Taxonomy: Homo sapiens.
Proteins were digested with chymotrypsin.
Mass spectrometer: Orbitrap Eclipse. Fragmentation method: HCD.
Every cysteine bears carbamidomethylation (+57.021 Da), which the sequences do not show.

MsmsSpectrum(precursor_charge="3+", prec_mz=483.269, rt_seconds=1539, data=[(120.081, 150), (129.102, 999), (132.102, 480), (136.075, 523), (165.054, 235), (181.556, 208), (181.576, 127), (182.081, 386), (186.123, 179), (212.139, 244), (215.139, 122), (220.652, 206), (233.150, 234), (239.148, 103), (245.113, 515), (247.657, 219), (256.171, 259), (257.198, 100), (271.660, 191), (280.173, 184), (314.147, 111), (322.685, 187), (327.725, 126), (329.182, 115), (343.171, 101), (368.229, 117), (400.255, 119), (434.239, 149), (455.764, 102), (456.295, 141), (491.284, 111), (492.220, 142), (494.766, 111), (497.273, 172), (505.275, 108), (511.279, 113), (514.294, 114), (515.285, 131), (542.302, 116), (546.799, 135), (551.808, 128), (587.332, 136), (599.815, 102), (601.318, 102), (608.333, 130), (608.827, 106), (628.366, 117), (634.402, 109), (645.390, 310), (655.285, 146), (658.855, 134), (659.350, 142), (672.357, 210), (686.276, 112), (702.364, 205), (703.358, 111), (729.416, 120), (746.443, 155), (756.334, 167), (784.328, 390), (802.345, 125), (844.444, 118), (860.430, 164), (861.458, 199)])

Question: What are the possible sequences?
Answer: KKQMADTGKLNTL
Confidence: confident, 99%

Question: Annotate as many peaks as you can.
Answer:
132.102: y1
233.150: y2
645.390: y6
746.443: y7
861.458: y8
257.198: b2
129.102: b2(2+)
587.332: b5
702.364: b6
860.430: b8
494.766: b9(2+)
608.333: b11(2+)
658.855: b12(2+)
215.139: y2-H2O
329.182: y3-H2O
628.366: y6-NH3
729.416: y7-NH3
844.444: y8-NH3
368.229: b3-NH3
343.171: b6-NH3(2+)
542.302: b10-H2O(2+)
599.815: b11-NH3(2+)
400.255: internal-TGKL

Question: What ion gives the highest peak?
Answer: m/z: 129.102 | Ion: b2(2+) | Description: the first 2 residues (KK), charge 2+

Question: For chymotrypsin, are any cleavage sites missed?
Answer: 1 found, after L10.

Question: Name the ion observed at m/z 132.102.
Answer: Ion y1 is the peak at m/z 132.102: the last residue (L), charge 1+.